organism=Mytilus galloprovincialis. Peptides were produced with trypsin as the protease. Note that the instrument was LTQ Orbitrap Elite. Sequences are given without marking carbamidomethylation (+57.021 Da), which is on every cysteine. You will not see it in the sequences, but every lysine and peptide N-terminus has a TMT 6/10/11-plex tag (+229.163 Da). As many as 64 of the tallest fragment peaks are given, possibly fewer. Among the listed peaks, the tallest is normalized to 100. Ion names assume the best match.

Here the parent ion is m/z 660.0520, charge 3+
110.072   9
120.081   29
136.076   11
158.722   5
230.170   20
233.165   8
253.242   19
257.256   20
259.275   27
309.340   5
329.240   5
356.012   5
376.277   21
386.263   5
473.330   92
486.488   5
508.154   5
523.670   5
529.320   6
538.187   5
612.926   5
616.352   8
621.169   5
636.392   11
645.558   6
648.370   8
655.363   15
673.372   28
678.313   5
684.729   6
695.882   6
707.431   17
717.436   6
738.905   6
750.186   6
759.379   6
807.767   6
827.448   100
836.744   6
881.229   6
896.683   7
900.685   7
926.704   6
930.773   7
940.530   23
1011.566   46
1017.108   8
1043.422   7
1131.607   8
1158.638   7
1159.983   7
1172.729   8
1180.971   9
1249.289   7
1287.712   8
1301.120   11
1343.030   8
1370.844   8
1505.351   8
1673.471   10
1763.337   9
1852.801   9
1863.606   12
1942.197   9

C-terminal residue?
It is lysine (K).

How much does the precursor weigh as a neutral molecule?
Taking the proton mass 1.00728 off the m/z and then multiplying by 3 gives 1977.134 Da.

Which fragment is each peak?
376.277 -> y1, 473.330 -> y2, 636.392 -> y3, 707.431 -> y4, 329.240 -> b1, 529.320 -> b3, 616.352 -> b4, 673.372 -> b5, 827.448 -> b7, 940.530 -> b8, 1011.566 -> b9, 1158.638 -> b10, 655.363 -> b5-H2O, 120.081 -> imm(F), 136.076 -> imm(Y), 230.170 -> cleaved tag

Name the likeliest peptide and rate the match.
#1 VAESGPGLAFIAYPK - 0.99

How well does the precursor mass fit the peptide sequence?
Calc. m/z 660.0520, error 0.0 ppm.

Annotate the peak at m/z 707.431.
That peak, m/z 707.431, is y4: the last 4 residues (AYPK), charge 1+.